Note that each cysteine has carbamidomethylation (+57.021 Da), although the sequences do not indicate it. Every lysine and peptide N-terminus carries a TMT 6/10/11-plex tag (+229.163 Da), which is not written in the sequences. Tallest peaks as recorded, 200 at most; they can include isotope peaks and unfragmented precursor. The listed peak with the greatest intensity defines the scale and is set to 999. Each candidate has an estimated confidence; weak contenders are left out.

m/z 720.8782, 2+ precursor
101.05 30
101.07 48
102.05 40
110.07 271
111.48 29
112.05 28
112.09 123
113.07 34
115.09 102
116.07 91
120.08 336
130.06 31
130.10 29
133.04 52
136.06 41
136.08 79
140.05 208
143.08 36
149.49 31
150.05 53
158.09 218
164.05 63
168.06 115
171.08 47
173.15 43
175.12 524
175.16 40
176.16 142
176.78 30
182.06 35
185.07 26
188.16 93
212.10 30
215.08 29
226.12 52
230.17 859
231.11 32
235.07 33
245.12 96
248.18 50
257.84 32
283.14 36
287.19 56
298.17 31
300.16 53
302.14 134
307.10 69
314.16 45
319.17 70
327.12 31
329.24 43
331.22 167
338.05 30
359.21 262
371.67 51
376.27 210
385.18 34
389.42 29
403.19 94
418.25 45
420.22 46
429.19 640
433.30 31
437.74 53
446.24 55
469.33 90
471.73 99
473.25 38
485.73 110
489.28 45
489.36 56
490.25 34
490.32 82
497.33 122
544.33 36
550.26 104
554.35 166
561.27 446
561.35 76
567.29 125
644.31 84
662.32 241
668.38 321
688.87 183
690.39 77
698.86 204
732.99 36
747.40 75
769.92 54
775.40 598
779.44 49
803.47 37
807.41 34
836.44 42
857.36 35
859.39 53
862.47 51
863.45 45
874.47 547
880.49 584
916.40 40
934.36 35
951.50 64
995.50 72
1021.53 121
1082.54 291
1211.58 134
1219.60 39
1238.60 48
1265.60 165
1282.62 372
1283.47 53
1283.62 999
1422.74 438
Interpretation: ESDTLVFTGSR
Confidence in the match: firm
Competing matches: nothing close
PTMs: only the fixed ones | Error: -2.8 ppm | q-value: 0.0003 | Protein match: Uncharacterized protein (NEMVEDRAFT_v1g85543, A7RL82) | Protein's organism: Nematostella vectensis | Measured neutral mass: 1439.742 Da | Order taken from the database: G9-S10
Peak assignments:
* 230.17 = cleaved tag
* 775.40 = b5
* 880.49 = y8
* 874.47 = b6
* 175.12 = y1
* 561.27 = b3
* 120.08 = immonium F
* 1082.54 = y10
* 359.21 = b1
* 662.32 = b4
* 158.09 = y1-NH3
* 331.22 = a1
* 302.14 = y3-NH3
* 567.29 = y5
* 112.09 = immonium R-NH3
* 1021.53 = b7
* 550.26 = y5-NH3
* 245.12 = y2-NH3
* 403.19 = y4-NH3
* 644.31 = b4-H2O
* 747.40 = a5
* 995.50 = y9
* 319.17 = y3
* 446.24 = b2
* 862.47 = y8-H2O
* 779.44 = y7
* 420.22 = y4
* 418.25 = a2
* 863.45 = y8-NH3
* 102.05 = immonium E

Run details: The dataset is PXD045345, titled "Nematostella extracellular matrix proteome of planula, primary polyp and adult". Derived from Nematostella vectensis. Conditions of this sample: material: decellularized mesoglea (extracellular matrix). Protease for the digest: trypsin. Acquired on Q Exactive.